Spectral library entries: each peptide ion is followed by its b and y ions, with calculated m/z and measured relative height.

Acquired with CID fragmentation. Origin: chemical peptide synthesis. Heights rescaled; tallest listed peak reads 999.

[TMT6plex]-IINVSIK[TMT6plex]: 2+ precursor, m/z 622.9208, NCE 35
343.254 689 b1
376.276 509 y1
456.338 410 b2
489.360 260 y2
570.381 490 b3
576.392 779 y3
669.450 360 b4
675.460 240 y4
756.482 270 b5
789.503 719 y5
869.566 140 b6
902.587 999 y6

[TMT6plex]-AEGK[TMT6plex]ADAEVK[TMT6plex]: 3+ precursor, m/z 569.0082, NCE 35
301.207 20 b1
376.276 100 y1
422.768 40 b4++
430.250 70 b2
431.248 20 y6++
458.287 30 b5++
475.344 100 y2
487.271 30 b3
515.800 999 b6++
551.319 200 b7++
604.387 30 y3
609.877 20 y7++
615.840 90 b8++
638.387 110 y8++
665.374 60 b9++
675.424 480 y4
702.909 50 y9++
790.451 30 y5
861.488 10 y6
1030.593 20 b6

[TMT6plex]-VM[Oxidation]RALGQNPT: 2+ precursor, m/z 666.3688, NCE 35
217.118 180 y2
329.239 110 b1
331.161 80 y3
408.752 20 b5++
428.735 20 y8++
437.263 20 b6++
459.220 20 y4
476.274 30 b2
501.292 210 b7++
502.253 30 y9++
516.241 30 y5
558.313 999 b8++
606.840 529 b9++
629.325 50 y6
632.375 50 b3
700.362 30 y7
703.412 50 b4
816.496 160 b5
856.464 90 y8
873.518 50 b6
1001.576 150 b7
1003.499 100 y9
1115.619 270 b8

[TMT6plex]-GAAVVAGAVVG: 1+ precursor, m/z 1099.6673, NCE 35
358.229 30 b2
429.266 100 b3
528.334 210 b4
627.403 280 b5
698.440 220 b6
755.461 230 b7
813.483 140 y10
826.498 559 b8
925.567 909 b9
1024.635 999 b10

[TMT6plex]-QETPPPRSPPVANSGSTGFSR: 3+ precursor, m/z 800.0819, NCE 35
358.229 180 b1
466.241 30 y4
487.271 400 b2
518.293 300 b7++
561.809 130 b8++
567.289 40 y5
588.319 460 b3
590.291 50 y12++
610.335 10 b9++
638.818 260 y13++
654.321 20 y6
658.862 40 b10++
682.334 20 y14++
685.372 30 b4
708.396 130 b11++
711.342 60 y7
743.914 130 b12++
760.384 20 y15++
782.425 70 b5
808.911 40 y16++
844.452 50 b14++
857.437 130 y17++
872.963 110 b15++
879.477 20 b6
905.963 999 y18++
912.417 100 y9
916.479 80 b16++
956.487 719 y19++
967.003 50 b17++
983.454 160 y10
995.513 100 b18++
1021.008 410 y20++
1035.578 20 b7
1069.047 130 b19++
1082.522 50 y11
1112.563 280 b20++
1122.610 430 b8
1179.575 120 y12
1276.628 310 y13
1363.660 150 y14
1600.865 10 b13